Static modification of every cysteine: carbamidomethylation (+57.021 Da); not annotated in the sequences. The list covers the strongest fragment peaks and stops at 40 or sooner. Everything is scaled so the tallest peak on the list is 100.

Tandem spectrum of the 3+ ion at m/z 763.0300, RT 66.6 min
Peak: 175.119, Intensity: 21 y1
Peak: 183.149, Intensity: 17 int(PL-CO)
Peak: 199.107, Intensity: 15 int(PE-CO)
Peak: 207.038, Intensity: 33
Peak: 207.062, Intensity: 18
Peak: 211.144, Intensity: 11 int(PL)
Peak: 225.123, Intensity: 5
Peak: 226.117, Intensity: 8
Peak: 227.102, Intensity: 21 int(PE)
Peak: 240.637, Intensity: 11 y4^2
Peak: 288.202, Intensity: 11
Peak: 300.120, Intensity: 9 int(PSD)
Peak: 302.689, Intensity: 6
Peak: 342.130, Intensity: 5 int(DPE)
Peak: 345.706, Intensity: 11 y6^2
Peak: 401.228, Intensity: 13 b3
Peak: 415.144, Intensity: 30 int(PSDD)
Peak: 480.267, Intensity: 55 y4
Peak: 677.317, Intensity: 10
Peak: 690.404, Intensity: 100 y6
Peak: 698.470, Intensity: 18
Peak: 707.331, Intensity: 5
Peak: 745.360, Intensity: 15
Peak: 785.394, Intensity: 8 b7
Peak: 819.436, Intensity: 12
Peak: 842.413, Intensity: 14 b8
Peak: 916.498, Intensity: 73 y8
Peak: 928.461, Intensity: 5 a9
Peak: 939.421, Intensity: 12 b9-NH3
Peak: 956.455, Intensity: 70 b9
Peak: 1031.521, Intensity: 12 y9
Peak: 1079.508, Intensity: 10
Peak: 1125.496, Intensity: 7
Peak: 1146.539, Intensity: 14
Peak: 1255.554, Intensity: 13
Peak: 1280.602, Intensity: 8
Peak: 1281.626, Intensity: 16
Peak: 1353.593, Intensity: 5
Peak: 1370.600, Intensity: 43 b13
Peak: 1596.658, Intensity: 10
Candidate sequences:
* PFRPASEGNPSDDPEPLPAHR as its M+1 isotope, 0.90
Modified residues: none | Formula: C99H148N30O33 | Calculated mass: 2285.0825 Da | Backbone bonds with an ion: 9 of 20 | Source protein: E3 ubiquitin-protein ligase UBR5 (UBR5, O95071) | Residues: 2374-2394 | Taxon: Homo sapiens | Order not shown by the fragments: P1-R3, P4-E7, P10-D12, P14-E15, P16-L17, P18-H20

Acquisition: Sample source (organism): Homo sapiens. Sample details: strain: OVISE; material: cultured cells; genotype: ARID1A mutant with tet-inducible wild-type ARID1A; treatment: vehicle (DMSO); time: 96 h; medium: RPMI 1640 with 10% fetal calf serum. For digestion, trypsin was used. Fragmentation was carried out by HCD.